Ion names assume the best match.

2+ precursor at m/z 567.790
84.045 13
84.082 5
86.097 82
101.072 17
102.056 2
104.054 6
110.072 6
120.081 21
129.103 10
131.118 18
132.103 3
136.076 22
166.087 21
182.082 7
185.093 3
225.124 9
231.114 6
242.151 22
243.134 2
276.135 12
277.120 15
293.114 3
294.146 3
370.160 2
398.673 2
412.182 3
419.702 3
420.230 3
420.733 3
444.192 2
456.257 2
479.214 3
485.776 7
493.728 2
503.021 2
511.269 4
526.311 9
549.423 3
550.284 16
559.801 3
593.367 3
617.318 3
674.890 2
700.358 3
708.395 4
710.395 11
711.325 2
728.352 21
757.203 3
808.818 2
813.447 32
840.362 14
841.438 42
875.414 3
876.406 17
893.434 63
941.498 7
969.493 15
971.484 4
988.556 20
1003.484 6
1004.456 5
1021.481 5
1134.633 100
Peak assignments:
| m/z | ion |
|---|---|
| 166.087 | y1 |
| 294.146 | y2 |
| 893.434 | y7 |
| 242.151 | b2 |
| 526.311 | b4 |
| 710.395 | b6 |
| 841.438 | b7 |
| 969.493 | b8 |
| 276.135 | y2-H2O |
| 277.120 | y2-NH3 |
| 875.414 | y7-H2O |
| 876.406 | y7-NH3 |
| 1003.484 | y8-H2O |
| 1004.456 | y8-NH3 |
| 225.124 | b2-NH3 |
| 813.447 | a7 |
| 941.498 | a8 |
| 185.093 | internal PS |
| 444.192 | internal PSMQ |
| 84.045 | imm Q-NH3 |
| 86.097 | imm L/I |
| 101.072 | imm Q |
| 104.054 | imm M |
| 120.081 | imm F |
Match: IQQRPSMQF
Est. probability: 0.99
Alternative assignments: none close
PTMs: none
Matched intensity: 57%
Cleavages seen: 5 of 8
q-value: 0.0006
Neutral mass: 1133.565 Da
Order not fixed by the main ion series: I1-Q2, Q3-R4, P5-S6

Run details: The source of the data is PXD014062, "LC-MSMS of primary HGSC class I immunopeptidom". The origin of the sample is Homo sapiens. The sample: material: ovarian tumor tissue; clinical group: high-grade serous ovarian carcinoma; extract: MHC class I immunoprecipitated peptides (W6/32). Measurement was carried out with no protease digestion. Instrument: Q Exactive HF.